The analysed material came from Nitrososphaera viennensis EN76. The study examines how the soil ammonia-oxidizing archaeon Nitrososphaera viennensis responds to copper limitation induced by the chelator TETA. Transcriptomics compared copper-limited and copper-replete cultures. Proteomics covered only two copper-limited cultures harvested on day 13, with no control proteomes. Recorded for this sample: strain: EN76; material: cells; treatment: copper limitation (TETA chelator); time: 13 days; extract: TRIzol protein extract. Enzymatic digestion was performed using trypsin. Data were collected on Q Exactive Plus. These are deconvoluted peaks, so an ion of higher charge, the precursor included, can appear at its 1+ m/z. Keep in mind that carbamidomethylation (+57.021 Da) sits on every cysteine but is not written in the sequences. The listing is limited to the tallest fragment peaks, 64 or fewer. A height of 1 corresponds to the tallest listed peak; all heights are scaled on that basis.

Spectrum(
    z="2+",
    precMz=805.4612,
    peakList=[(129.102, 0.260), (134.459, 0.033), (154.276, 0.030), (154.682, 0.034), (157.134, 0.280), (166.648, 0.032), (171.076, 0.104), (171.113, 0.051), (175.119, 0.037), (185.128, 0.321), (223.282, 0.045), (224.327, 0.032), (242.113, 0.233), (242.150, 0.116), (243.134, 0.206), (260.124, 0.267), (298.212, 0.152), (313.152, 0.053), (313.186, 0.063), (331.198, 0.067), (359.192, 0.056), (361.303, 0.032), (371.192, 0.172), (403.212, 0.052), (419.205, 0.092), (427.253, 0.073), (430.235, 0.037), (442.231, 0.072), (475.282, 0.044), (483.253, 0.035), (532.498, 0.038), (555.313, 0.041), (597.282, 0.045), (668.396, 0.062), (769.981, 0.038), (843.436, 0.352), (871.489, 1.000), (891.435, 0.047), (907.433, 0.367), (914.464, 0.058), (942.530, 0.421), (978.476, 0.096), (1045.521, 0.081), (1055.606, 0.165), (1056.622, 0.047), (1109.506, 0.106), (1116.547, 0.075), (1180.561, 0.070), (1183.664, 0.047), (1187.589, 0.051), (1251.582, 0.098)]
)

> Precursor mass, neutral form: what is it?
By the relation M = (m/z − 1.00728) × 2, M is 1608.908 Da.

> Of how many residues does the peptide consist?
Its length is 15 residues.

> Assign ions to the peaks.
475.28 y4+
871.49 y8+
942.53 y9+ +A
1055.61 y10+ +L
1183.66 y11+ +Q
185.13 b2+ +AL
298.21 b3+ +L
427.25 b4+ +E
555.31 b5+ +Q
668.40 b6+ +L
129.10 y1-H2O+
157.13 a2+
242.15 internal-QL
243.13 internal-LE
313.19 internal-QLA
371.19 internal-LEQ
442.23 internal-EQLA

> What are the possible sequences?
ALLEQLAPGELEAKK
Reliability: 99%